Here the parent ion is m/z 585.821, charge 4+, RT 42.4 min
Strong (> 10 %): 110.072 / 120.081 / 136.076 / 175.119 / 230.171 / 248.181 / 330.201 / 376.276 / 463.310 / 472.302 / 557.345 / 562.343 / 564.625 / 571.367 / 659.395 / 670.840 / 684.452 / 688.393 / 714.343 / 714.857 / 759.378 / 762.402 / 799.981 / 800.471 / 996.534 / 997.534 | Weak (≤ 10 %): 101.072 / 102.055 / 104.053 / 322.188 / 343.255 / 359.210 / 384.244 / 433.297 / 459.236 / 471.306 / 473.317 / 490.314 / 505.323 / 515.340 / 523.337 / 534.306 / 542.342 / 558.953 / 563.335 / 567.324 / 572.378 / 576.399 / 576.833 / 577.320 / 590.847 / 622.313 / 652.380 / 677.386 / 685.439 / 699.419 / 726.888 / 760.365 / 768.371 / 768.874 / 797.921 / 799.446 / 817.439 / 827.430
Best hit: not identified
Neutral mass: 2339.255 Da

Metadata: The specimen is from Rattus norvegicus. Sample conditions: material: adenohypophysis; multiplexed conditions: negative control and GnRH (gonadorelin) treated. Enzyme: trypsin. Instrument = Q Exactive HF; fragmentation = HCD.